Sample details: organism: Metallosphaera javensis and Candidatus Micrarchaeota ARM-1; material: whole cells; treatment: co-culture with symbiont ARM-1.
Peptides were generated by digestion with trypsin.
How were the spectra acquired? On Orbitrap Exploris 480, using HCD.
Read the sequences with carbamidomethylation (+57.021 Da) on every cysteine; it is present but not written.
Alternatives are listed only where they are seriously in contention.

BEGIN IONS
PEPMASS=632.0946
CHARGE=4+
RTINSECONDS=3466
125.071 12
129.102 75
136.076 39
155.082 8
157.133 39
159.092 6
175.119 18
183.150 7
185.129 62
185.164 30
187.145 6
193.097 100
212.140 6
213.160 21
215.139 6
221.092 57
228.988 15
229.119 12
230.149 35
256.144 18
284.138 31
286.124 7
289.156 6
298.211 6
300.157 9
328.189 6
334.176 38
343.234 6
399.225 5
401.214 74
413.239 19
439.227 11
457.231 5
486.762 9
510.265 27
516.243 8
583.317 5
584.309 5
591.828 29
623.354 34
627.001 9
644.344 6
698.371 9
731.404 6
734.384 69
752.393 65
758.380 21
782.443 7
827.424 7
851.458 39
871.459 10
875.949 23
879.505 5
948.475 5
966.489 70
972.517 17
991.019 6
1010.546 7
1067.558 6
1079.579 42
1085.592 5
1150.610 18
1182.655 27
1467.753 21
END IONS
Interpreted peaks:
136.076	immonium Y
155.082	internal PG
159.092	immonium W
175.119	y(1)
185.164	internal LV-CO
187.145	internal IT-CO
193.097	a(2)
212.140	internal TK-H2O
213.160	internal LV
215.139	internal IT
221.092	b(2)
230.149	internal TK
256.144	internal PW-CO
284.138	internal PW
286.124	internal PGM
334.176	b(3)
343.234	internal ITK
401.214	y(3)
486.762	y(8)^2+
516.243	y(4)
583.317	y(10)-NH3^2+
584.309	y(15)^3+
591.828	y(10)^2+
627.001	y(16)^3+
644.344	y(5)
698.371	y(18)^3+
731.404	y(19)^3+
734.384	y(13)^2+
758.380	y(6)
827.424	y(14)^2+
871.459	y(7)
875.949	y(15)^2+
972.517	y(8)
1085.592	y(9)
1182.655	y(10)
1467.753	y(13)
Top candidate: GYLVITKPWPGMPLTINKDPER [0.99]
Modified residues: none | Precursor mass error: -0.8 ppm | Matched intensity: 56% | Precursor neutral mass: 2524.349 Da